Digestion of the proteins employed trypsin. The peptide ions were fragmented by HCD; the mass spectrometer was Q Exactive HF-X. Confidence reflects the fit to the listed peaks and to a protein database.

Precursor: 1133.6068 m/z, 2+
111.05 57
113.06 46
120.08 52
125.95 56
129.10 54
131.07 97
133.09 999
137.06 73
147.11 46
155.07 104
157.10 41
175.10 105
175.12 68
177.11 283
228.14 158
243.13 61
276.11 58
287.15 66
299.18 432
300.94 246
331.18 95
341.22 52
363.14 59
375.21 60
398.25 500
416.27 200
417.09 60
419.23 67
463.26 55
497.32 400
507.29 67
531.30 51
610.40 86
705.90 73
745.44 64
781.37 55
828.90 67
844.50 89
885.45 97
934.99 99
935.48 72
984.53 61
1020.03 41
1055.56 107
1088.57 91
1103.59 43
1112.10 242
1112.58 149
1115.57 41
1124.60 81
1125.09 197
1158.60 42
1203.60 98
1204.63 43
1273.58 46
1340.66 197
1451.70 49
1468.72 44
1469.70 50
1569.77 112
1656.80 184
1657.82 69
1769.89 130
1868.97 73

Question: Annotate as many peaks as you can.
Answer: y1 +R at 175.12, y3 +QL at 416.27, y4 +D at 531.30, y7 +VTL at 844.50, y9 +ED at 1088.57, y10 +D at 1203.60, y11 +H at 1340.66, y12 +Q at 1468.72, y13 +T at 1569.77, y14 +S at 1656.80, y14++ at 828.90, y15 +L at 1769.89, y15++ at 885.45, y16 +V at 1868.97, y16++ at 934.99, y17++ +V at 984.53, y18++ +A at 1020.03, y19++ +A at 1055.56, b1 +(carb)-I at 157.10, b2 +A at 228.14, b3 +A at 299.18, b4 +V at 398.25, b5 +V at 497.32, b6 +L at 610.40, y12-NH3 at 1451.70, a1 at 129.10, precursor-H2O++ at 1124.60, precursor-NH3++ at 1125.09, int(AAVV) at 341.22

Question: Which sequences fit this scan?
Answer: (carb)-IAAVVLSTQHDEDVTLDQLR (fairly confident)

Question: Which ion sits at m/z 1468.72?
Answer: You are looking at y12 at m/z 1468.72, which corresponds to the last 12 residues (QHDEDVTLDQLR), charge 1+.

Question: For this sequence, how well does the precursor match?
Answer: Theoretical m/z = 1133.5873, thus error = +17.2 ppm.

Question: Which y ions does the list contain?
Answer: y1, y3, y4, y7, y9, y10, y11, y12, y13, y14, y15, y16, y17, y18 and y19.

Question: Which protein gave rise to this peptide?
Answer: S-adenosylmethionine synthase (metK, A0AB35G1F3, Leuconostoc gelidum), residues 183 to 202; number of other genes with the same peptide: 1.